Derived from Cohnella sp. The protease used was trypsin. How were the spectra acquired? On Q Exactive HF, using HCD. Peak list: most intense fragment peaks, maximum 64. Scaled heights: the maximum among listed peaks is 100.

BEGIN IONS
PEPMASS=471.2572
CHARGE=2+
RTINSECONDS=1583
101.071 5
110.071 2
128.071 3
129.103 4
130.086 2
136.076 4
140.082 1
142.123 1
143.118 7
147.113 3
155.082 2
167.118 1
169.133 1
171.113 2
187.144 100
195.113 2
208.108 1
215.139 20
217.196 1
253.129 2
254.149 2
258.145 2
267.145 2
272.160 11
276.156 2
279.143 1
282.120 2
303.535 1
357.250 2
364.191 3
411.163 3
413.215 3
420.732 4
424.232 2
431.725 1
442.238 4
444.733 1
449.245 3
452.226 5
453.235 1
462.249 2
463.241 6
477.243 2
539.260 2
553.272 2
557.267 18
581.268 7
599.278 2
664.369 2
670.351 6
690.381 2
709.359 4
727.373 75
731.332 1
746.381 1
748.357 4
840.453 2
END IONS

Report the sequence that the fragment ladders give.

With m/z 471.2572 and charge 2+, the precursor has a neutral mass of 940.500 Da.

In the y series, reading runs from the C-terminus and begins at water plus a proton (19.018):
y1 147.113: +128.095 = K
y2 276.156: +129.043 = E
y3 413.215: +137.059 = H
y5 557.267: +144.052 = tentatively G + S, order unknown
y6 670.351: +113.084 = L/I
y7 727.373: +57.022 = G
y8 840.453: +113.080 = L/I
Whole peptide (MH+) minus the last y ion: 101.05 = T

b ions read from the N-terminal end; the starting point is a proton (1.007):
b2 215.139: +214.132 = tentatively L/I + T, order unknown
b3 272.160: +57.021 = G

Reading, N- to C-terminus: TLGL[144.052 Da]HEK (unresolved stretches are given as masses). Any L could be I.

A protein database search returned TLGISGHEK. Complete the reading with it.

The gap of 144.052 is SG, calculated 144.053.
Its calculated mass is 940.498 Da, and the precursor gives 940.500.

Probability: 99%
Assignments:
110.07  imm(H)
129.10  y1-H2O
130.09  y1-NH3
143.12  int(LG-CO)
147.11  y1
171.11  int(LG)
187.14  a2
215.14  b2
254.15  b3-H2O
258.15  y2-H2O
272.16  b3
276.16  y2
282.12  int(SGH)
364.19  y7 2+
411.16  int(SGHE)
413.22  y3
420.73  y8 2+
452.23  y4-H2O
462.25  prec-H2O 2+
539.26  y5-H2O
557.27  y5
670.35  y6
709.36  y7-H2O
727.37  y7
840.45  y8